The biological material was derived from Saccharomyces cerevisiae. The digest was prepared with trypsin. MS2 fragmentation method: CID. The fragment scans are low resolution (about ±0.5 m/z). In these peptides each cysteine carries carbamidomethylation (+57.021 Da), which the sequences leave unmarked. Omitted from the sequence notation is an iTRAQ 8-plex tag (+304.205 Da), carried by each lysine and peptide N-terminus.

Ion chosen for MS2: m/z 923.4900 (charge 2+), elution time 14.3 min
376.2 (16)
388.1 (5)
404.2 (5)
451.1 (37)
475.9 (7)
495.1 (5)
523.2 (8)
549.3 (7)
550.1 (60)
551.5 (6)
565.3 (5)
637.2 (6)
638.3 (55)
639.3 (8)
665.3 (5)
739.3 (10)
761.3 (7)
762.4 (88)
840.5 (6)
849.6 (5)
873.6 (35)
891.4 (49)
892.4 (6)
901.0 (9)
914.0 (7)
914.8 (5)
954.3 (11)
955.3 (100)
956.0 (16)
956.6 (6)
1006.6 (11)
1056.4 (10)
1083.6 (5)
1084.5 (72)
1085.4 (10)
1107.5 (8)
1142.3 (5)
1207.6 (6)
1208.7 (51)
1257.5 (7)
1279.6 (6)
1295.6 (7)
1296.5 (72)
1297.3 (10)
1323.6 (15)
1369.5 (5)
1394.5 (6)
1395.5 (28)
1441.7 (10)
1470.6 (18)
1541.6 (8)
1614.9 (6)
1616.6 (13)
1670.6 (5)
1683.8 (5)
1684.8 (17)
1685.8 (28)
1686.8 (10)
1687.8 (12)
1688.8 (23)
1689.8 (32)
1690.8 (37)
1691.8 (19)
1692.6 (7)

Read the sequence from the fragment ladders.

For precursor m/z 923.4900 and charge 2+: neutral mass 1844.965 Da.

y ions: C-terminus first, starting mass water plus a proton (19.018):
y1 451.1: +432.1 = K(+304.21)
y2 550.1: +99.0 = V
y3 665.3: +115.2 = D
y4 762.4: +97.1 = P
y5 891.4: +129.0 = E
y6 1006.6: +115.2 = D
y7 1107.5: +100.9 = T
y8 1208.7: +101.2 = T
y9 1323.6: +114.9 = D
y10 1470.6: +147.0 = F
Final y -> MH+: 375.4 = A with the terminal +304.21

b series (read from the N-terminus; start 1.007, a proton):
b1 376.2: +375.2 = A with the terminal +304.21
b2 523.2: +147.0 = F
b3 638.3: +115.1 = D
b4 739.3: +101.0 = T
b5 840.5: +101.2 = T
b6 955.3: +114.8 = D
b7 1084.5: +129.2 = E
b9 1296.5: +212.0 = a mass that would fit D + P, or L/I + V
b10 1395.5: +99.0 = V
Gap between the last b ion and the whole peptide (MH+, less water): 432.5 = K(+304.21)

Peptide match AFDTTDEPDVK; calc. mass 1844.962 Da.

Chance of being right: 0.99
Peak identities: {"b1": 376.2, "y1": 451.1, "b2": 523.2, "y2": 550.1, "b3": 638.3, "b3 isotope": 639.3, "y3": 665.3, "b4": 739.3, "y4": 762.4, "b5": 840.5, "y5": 891.4, "y5 isotope": 892.4, "b6": 955.3, "y6": 1006.6, "a7": 1056.4, "b7": 1084.5, "b7 isotope": 1085.4, "y7": 1107.5, "y8": 1208.7, "b9": 1296.5, "y9": 1323.6, "b10": 1395.5, "y10": 1470.6}